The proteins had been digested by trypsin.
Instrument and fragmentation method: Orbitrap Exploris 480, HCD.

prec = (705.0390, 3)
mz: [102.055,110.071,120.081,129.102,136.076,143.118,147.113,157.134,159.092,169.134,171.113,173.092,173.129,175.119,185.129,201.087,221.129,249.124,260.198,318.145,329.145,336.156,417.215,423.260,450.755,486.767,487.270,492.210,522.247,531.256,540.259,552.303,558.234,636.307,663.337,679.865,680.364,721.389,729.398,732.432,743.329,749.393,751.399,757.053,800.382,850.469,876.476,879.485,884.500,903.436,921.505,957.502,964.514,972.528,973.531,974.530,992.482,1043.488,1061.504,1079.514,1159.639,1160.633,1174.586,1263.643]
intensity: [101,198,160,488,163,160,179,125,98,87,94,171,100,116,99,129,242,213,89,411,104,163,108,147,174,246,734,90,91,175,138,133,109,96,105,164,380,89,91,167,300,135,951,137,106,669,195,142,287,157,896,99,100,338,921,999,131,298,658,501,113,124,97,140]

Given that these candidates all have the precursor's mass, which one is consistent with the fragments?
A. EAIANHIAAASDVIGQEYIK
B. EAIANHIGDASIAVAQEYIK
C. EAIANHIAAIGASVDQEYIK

Option B, EAIANHIGDASIAVAQEYIK.

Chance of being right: 0.99
Fragment matches:
a1+ 102.055
imm H 110.071
y1-H2O+ 129.102
imm Y 136.076
internal IG-CO 143.118
y1+ 147.113
internal AI-CO 157.134
internal IG 171.113
a2+ 173.092
internal AI 185.129
b2+ 201.087
y2+ 260.198
internal AQE 329.145
y3+ 423.260
internal AQEY 492.210
b11-H2O++ 531.256
b11++ 540.259
y4+ 552.303
b6+ 636.307
y5-NH3+ 663.337
y5+ 680.364
b7+ 749.393
y6+ 751.399
y7+ 850.469
b9-H2O+ 903.436
y8+ 921.505
b10+ 992.482
b11-H2O+ 1061.504
b11+ 1079.514
b12-H2O+ 1174.586
b13+ 1263.643